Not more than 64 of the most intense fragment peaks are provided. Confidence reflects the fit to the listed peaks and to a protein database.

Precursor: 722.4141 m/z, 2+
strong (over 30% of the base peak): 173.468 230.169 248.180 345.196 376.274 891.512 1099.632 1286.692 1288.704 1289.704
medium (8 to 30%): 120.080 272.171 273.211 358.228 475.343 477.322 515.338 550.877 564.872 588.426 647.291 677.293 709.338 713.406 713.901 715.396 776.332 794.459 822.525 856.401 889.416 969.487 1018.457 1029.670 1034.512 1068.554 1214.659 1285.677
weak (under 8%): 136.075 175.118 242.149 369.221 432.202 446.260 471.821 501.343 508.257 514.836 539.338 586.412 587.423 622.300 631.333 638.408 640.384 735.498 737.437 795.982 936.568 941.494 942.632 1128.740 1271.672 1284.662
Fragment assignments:
| m/z | ion |
|---|---|
| 120.08 | F immonium |
| 136.08 | Y immonium |
| 230.17 | whole tag |
| 345.20 | b(1) |
| 376.27 | y(1) |
| 475.34 | y(2) |
| 508.26 | b(2) |
| 588.43 | y(3) |
| 622.30 | b(3) |
| 709.34 | b(4) |
| 713.41 | prec-H2O++ |
| 713.90 | prec-NH3++ |
| 735.50 | y(4) |
| 822.53 | y(5) |
| 856.40 | b(5) |
| 936.57 | y(6) |
| 941.49 | a(6) |
| 969.49 | b(6) |
| 1068.55 | b(7) |
| 1099.63 | y(7) |
Proposed peptide: [TMT6plex]-N[Deamidated]YNSFLVK[TMT6plex]
Confidence in the match: almost certain
Close rivals: none in contention
Elemental formula: C62[13C]8H108N12[15N]2O18
Theoretical neutral mass: 1442.8175 Da
Share of listed intensity explained: 44%
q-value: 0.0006
Species: Chaetomium thermophilum

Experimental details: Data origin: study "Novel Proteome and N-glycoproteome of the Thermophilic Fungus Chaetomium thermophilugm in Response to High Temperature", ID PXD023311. The sample comes from Thermochaetoides thermophila. The sample: strain: CGMCC 3.17990; material: mycelium; medium: CCM medium; time: 3 days growth; temperature: 30, 50 and 55 °C mixed in one TMT set; fraction: 12. The protease used was trypsin. Fragment spectra were generated by HCD and measured on Q Exactive Plus.